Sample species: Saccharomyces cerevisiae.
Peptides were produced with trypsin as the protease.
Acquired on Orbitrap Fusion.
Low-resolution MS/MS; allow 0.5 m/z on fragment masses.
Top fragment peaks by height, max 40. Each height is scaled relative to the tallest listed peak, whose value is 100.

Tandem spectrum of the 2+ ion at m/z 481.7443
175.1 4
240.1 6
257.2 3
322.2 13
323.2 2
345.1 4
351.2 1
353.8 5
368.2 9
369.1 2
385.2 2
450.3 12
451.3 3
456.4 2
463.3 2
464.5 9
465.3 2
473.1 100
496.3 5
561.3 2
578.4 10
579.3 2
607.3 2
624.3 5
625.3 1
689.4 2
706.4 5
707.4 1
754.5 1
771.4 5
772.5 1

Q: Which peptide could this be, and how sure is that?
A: QQQQQFR
Estimated confidence: 0.99

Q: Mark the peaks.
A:
473.1,precursor-H2O^2
322.2,y2
450.3,y3
578.4,y4
368.2,b3-NH3
240.1,b2-NH3
624.3,b5-NH3
706.4,y5
496.3,b4-NH3
353.8,y5^2
771.4,b6-NH3
175.1,y1
257.2,b2
451.3,y3+i
579.3,y4+i
561.3,y4-NH3
385.2,b3
369.1,b3-NH3+i
772.5,b6-NH3+i
707.4,y5+i
625.3,b5-NH3+i